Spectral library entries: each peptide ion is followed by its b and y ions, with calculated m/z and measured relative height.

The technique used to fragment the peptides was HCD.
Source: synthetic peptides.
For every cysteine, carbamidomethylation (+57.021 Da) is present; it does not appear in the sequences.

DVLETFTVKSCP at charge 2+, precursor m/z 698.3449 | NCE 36
116.071(510) y1
215.103(1000) b2
276.101(150) y2
328.187(300) b3
363.133(40) y3
457.229(110) b4
491.228(450) y4
558.277(90) b5
590.297(140) y5
591.297(30) y10++
691.344(190) y6
705.345(50) b6
806.393(80) b7
838.413(110) y7
939.460(100) y8
1068.503(50) y9

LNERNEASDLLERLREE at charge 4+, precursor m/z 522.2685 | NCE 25
148.060(20) y1
228.134(60) b2
378.685(70) b6++
414.204(50) b7++
420.558(20) y10+++
472.762(20) y7++
513.278(20) b4
514.262(20) b13+++
515.233(10) b9++
529.304(80) y8++
577.299(50) y14+++
586.817(90) y9++
620.313(490) y15+++
627.321(10) b5
630.333(500) y10++
658.328(1000) y16+++
665.852(190) y11++
730.373(20) y12++
756.363(20) b6

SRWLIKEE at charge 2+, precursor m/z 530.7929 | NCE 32
148.060(110) y1
244.140(90) b2
277.103(130) y2
316.187(110) y5++
405.198(290) y3
430.220(30) b3
457.266(650) b7++
518.282(70) y4
543.304(370) b4
656.388(1000) b5
784.483(800) b6
913.525(50) b7